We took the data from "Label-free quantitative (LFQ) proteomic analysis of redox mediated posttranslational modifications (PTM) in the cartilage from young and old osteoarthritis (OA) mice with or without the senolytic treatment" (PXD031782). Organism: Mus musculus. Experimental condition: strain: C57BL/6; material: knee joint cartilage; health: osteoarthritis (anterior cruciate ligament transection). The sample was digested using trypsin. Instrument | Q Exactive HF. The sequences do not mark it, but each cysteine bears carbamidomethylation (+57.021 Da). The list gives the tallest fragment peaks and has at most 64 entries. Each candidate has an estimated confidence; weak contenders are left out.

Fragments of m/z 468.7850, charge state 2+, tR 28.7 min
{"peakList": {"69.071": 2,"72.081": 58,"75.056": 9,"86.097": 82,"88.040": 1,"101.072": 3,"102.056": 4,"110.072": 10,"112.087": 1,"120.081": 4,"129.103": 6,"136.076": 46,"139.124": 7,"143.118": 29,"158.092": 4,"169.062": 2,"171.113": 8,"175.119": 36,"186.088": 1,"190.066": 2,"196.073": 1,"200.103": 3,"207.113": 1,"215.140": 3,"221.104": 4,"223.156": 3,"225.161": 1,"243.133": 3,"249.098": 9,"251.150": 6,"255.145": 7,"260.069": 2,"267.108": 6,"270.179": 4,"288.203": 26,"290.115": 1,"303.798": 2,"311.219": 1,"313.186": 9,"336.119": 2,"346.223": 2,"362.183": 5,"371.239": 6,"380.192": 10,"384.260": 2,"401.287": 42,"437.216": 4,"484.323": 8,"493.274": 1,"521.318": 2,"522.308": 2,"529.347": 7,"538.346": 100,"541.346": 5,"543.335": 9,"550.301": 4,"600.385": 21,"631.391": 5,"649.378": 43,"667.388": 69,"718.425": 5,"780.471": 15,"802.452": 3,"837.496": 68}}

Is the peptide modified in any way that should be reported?
No, nothing to report.

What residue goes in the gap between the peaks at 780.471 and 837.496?
Difference 57.025, in line with glycine (G) (residue mass 57.021).

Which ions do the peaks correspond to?
m/z 175.119: y1
m/z 288.203: y2
m/z 401.287: y3
m/z 538.346: y4
m/z 667.388: y5
m/z 780.471: y6
m/z 837.496: y7
m/z 270.179: b3
m/z 158.092: y1-NH3
m/z 384.260: y3-NH3
m/z 521.318: y4-NH3
m/z 129.103: a2
m/z 143.118: GI-CO internal
m/z 171.113: GI internal
m/z 215.140: IE-CO internal
m/z 223.156: HL-CO internal
m/z 243.133: IE internal
m/z 249.098: EH-H2O internal
m/z 251.150: HL internal
m/z 267.108: EH internal
m/z 362.183: IEH-H2O internal
m/z 380.192: IEH internal
m/z 437.216: GIEH internal
m/z 493.274: IEHL internal
m/z 72.081: immonium V
m/z 86.097: immonium L/I
m/z 102.056: immonium E
m/z 110.072: immonium H
m/z 112.087: immonium R-NH3

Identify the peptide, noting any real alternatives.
{"VGIEHLLR": 0.99}

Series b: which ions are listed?
b3.

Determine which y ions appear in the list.
y1, y2, y3, y4, y5, y6 and y7.

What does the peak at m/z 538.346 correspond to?
m/z 538.346 = y4; the last 4 residues (HLLR), charge 1+.

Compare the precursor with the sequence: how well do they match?
The computed m/z is 468.7849; the error is therefore +0.2 ppm.